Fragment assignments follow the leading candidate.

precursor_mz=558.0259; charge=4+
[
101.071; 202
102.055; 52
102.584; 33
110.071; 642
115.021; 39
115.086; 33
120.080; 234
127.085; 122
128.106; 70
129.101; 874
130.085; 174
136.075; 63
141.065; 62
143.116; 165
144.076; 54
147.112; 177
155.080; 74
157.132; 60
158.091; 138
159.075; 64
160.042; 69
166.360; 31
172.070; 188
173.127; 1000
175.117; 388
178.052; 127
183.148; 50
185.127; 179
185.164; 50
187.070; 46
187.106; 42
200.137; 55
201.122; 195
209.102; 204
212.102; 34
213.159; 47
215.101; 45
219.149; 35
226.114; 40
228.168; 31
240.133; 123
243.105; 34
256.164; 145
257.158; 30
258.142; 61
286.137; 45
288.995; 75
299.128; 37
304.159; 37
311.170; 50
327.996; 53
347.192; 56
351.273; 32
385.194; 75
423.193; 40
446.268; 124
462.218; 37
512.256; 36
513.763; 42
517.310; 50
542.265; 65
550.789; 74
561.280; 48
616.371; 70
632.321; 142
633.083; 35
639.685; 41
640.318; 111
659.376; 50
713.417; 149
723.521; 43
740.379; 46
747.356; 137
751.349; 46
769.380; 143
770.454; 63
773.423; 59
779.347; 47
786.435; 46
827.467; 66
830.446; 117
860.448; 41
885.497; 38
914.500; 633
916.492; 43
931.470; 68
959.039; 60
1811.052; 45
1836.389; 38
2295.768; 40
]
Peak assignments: 101.07 [immonium Q] | 102.06 [immonium E] | 110.07 [immonium H] | 129.10 [y1-H2O] | 130.09 [y1-NH3] | 141.07 [b2-CH4SO] | 147.11 [y1] | 258.14 [y2-H2O] | 347.19 [y3] | 385.19 [y7++] | 462.22 [y4] | 561.28 [y5] | 632.32 [y6] | 769.38 [y7]
Interpretation: M(+15.99)GNERVTTQNLTVHAVDAEK (prob. 90%)
Calculated mass: 2228.0855 Da
Precursor mass error: -5.0 ppm
Share of listed intensity explained: 28%
Bonds covered: 6 of 19
From protein: Large ribosomal subunit protein uL3 (rplC, Q9L0E0)
Location: 169-188
Neutral mass: 2228.074 Da

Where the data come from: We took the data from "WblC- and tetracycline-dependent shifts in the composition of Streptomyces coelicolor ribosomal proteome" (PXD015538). Sample from Streptomyces coelicolor A3(2). Sample details: strain: A3(2); material: 70S ribosome fraction; genotype: wild type; treatment: untreated. The peptides come from proteins digested with trypsin. Precursors were fragmented using HCD; instrument: Q Exactive.